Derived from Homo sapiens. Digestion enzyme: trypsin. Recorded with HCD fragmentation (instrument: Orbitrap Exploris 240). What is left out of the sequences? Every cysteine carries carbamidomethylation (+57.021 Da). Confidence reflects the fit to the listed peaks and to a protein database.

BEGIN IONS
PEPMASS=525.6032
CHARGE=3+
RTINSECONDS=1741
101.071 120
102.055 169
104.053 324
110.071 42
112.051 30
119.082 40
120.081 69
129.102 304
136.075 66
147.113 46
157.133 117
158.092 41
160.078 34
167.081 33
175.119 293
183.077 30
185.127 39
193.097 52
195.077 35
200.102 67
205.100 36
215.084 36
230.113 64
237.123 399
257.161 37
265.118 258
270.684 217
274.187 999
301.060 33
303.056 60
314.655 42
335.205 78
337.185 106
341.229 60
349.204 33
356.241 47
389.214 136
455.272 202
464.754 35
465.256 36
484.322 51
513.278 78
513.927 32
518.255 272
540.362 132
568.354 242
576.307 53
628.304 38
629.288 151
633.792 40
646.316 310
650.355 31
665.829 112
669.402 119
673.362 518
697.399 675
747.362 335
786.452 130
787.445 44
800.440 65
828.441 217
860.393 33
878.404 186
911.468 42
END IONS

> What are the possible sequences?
{"AIRNIEMTQEDVR": "very strong, 99%"}

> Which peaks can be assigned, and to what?
m/z 175.119: y1
m/z 274.187: y2
m/z 389.214: y3
m/z 518.255: y4
m/z 646.316: y5
m/z 747.362: y6
m/z 878.404: y7
m/z 185.127: b2
m/z 341.229: b3
m/z 455.272: b4
m/z 568.354: b5
m/z 697.399: b6
m/z 349.204: b6(2+)
m/z 828.441: b7
m/z 158.092: y1-NH3
m/z 257.161: y2-NH3
m/z 628.304: y5-H2O
m/z 629.288: y5-NH3
m/z 314.655: y5-H2O(2+)
m/z 860.393: y7-H2O
m/z 911.468: b8-H2O
m/z 157.133: a2
m/z 540.362: a5
m/z 669.402: a6
m/z 800.440: a7
m/z 230.113: int TQ
m/z 513.278: int RNIE
m/z 101.071: immonium Q
m/z 102.055: immonium E
m/z 104.053: immonium M